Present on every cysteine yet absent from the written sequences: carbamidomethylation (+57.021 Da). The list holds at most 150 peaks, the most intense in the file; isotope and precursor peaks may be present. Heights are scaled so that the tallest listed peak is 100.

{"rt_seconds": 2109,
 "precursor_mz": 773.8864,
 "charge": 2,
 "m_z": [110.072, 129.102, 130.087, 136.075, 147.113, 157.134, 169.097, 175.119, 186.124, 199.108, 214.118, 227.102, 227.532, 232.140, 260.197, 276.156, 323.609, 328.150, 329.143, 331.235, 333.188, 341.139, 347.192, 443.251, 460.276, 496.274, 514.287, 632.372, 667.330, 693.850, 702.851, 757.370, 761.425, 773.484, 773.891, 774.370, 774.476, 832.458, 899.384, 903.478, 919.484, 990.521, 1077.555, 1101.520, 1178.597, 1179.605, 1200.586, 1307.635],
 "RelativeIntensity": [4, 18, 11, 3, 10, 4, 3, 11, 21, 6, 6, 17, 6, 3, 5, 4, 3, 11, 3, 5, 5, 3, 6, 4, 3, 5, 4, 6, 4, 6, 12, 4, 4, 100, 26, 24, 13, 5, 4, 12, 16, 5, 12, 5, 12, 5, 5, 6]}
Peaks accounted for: 175.12 = y1 +R, 232.14 = y2 +G, 333.19 = y3 +T, 632.37 = y6 +VSI, 832.46 = y8 +AE, 919.48 = y9 +S, 990.52 = y10 +A, 1077.56 = y11 +S, 1178.60 = y12 +T, 1307.64 = y13 +E, 702.85 = y14^2 +P, 693.85 = y14-H2O^2, 773.89 = p^2, 328.15 = internal-PET, 1179.61 = y12 isotope
Best match: AAPETSASAEVSITGR, near certain
Monoisotopic mass: 1545.7635 Da
Error: -3.4 ppm
Bond coverage: 11 of 15
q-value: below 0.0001
Organism: Myxococcus xanthus
Measured neutral mass: 1545.758 Da
Residues whose order the peaks leave open: A9-E10, V11-I13

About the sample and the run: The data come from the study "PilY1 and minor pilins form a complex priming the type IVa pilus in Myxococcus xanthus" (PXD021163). Material from Myxococcus xanthus DK 1622 was analysed. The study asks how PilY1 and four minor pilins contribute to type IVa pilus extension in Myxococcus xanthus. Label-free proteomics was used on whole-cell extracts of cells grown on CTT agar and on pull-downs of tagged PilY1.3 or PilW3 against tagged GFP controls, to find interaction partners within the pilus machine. Conditions of this sample: strain: DK1622 derivative. Proteins were cut into peptides with trypsin. Mass spectrometer: Q Exactive.